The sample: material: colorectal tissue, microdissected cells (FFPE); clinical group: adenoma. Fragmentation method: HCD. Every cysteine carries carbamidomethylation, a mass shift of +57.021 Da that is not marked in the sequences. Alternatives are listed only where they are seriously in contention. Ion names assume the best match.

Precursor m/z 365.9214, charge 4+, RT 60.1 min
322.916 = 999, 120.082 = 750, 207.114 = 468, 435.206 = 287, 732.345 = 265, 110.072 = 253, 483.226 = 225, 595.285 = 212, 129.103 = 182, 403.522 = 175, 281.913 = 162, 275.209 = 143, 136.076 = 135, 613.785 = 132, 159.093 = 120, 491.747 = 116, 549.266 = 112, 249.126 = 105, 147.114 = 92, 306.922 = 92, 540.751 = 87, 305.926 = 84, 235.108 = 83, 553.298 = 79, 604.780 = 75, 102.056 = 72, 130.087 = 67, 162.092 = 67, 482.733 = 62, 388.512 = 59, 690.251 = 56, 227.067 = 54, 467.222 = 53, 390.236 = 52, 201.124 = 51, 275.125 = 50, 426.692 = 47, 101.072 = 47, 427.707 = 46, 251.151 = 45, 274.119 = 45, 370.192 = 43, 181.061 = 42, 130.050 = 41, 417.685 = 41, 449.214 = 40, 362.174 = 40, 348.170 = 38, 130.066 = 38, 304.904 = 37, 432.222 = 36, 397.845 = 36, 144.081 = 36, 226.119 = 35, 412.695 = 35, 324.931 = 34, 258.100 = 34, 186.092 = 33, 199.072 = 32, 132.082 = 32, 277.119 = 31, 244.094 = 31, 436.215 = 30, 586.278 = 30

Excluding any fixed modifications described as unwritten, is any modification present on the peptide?
None to report.

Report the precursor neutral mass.
1459.656 Da; that is (m/z − 1.00728) times 4.

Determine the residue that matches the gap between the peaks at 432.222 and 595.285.
Spacing 163.063 -> tyrosine (Y), residue mass 163.063.

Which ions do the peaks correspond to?
432.222 y3 +REQ | 595.285 y4 +Y | 732.345 y5 +H | 435.206 y6^2 +H | 491.747 y7^2 +I | 549.266 y8^2 +D | 613.785 y9^2 +E | 235.108 b2 +SF | 130.050 y1-NH3 | 426.692 y6-NH3^2 | 540.751 y8-NH3^2 | 604.780 y9-H2O^2 | 207.114 a2 | 249.126 FE-CO internal | 251.151 IH internal | 275.125 HH internal | 277.119 FE internal | 449.214 YRE internal | 586.278 HYRE internal | 101.072 imm(Q) | 102.056 imm(E) | 110.072 imm(H) | 120.082 imm(F) | 136.076 imm(Y)

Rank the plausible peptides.
  SFEDIHHYREQ [99%]

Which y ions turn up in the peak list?
y3, y4, y5, y6, y7, y8 and y9.